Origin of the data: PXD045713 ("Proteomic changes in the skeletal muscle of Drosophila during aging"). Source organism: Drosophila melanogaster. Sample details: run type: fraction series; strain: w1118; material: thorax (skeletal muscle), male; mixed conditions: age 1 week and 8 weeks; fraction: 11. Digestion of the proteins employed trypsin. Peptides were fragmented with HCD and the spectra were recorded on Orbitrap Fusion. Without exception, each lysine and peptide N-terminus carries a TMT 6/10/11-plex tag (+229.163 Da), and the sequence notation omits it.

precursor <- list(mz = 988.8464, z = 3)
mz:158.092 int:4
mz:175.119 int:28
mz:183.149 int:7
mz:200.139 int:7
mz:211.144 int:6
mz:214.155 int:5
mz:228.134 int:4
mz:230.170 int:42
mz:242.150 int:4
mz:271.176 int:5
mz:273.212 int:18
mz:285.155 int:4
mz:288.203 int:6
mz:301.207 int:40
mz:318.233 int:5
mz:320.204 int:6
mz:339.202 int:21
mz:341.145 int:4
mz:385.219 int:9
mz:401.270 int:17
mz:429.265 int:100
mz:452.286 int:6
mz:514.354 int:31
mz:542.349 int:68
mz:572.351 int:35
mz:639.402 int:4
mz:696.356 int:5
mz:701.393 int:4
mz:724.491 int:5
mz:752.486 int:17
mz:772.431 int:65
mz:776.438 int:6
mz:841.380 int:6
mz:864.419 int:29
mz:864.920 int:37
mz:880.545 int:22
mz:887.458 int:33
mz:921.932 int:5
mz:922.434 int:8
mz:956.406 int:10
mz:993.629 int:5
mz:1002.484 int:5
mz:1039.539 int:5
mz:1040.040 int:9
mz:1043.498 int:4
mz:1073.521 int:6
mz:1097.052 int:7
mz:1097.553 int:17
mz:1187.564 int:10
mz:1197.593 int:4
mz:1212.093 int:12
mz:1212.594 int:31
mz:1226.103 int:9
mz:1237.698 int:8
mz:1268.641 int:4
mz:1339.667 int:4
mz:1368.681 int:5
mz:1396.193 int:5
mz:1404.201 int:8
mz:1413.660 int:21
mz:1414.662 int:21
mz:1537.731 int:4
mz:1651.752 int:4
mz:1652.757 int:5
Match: AQLPLQIEDASRPENADDAEGLNIR (very strong, 99%)
Formula: C122[13C]4H207N36[15N]O45
Theoretical neutral mass: 2963.5151 Da
Precursor mass error: +0.8 ppm
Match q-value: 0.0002
Protein: Aspartate--tRNA ligase, cytoplasmic (AspRS, Q9XYM1)
Residues: 179-203
Organism: Drosophila melanogaster
Observed mass: 2963.517 Da
Residues the ladder does not order: A10-R12, P13-E14, G21-N23
What each peak is: 158.092 y1-NH3; 175.119 y1; 183.149 internal-LP-CO; 200.139 internal-LN-CO; 211.144 internal-LP; 214.155 internal-QL-CO; 228.134 internal-LN; 230.170 tag ion; 242.150 internal-QL; 271.176 y2-NH3; 273.212 a1; 285.155 internal-GLN; 288.203 y2; 301.207 b1; 339.202 internal-QLP; 341.145 internal-PEN; 385.219 y3-NH3; 401.270 a2; 429.265 b2; 452.286 internal-QLPL; 514.354 a3; 542.349 b3; 572.351 y5; 639.402 b4; 696.356 internal-PLQIED; 701.393 y6; 724.491 a5; 752.486 b5; 772.431 y7; 776.438 b12(2+); 864.419 y16(2+); 864.920 y16(2+) isotope; 880.545 b6; 887.458 y8; 921.932 y17(2+); 922.434 y17(2+) isotope; 993.629 b7; 1002.484 y9; 1039.539 b17(2+); 1040.040 b17(2+) isotope; 1073.521 y10; 1097.052 b18(2+); 1097.553 b18(2+) isotope; 1187.564 y11; 1212.093 y22(2+); 1212.594 y22(2+) isotope; 1237.698 b9; 1268.641 y23(2+); 1413.660 y13; 1414.662 y13 isotope